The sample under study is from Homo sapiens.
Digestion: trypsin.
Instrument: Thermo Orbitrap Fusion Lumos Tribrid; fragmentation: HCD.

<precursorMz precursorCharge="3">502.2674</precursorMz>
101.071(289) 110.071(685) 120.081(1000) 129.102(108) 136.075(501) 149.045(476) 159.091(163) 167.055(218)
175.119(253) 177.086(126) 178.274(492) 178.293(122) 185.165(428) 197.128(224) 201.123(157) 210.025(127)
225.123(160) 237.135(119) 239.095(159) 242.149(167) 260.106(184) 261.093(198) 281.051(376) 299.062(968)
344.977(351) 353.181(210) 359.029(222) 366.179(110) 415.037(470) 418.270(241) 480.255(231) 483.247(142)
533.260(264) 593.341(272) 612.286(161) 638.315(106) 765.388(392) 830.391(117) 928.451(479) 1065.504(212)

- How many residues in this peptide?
  The peptide is 13 residues long.

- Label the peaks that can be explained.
    175.119 y1
  480.255 y4
  593.341 y5
  765.388 y7
  928.451 y8
  1065.504 y9
  533.260 y9(2+)
  638.315 y11-17(2+)
  185.165 a2
  201.123 IS internal
  237.135 VH internal
  242.149 LQ internal
  101.071 imm Q
  110.071 imm H
  120.081 imm F
  136.075 imm Y

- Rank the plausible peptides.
  1. VLQVHYGDISAFR | very high

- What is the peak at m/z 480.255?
  m/z 480.255 is y4: the last 4 residues (SAFR), charge 1+.

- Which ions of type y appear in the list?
  y1, y4, y5, y7, y8 and y9.

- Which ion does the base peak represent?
  That's imm F at m/z 120.081, in other words the immonium ion of phenylalanine.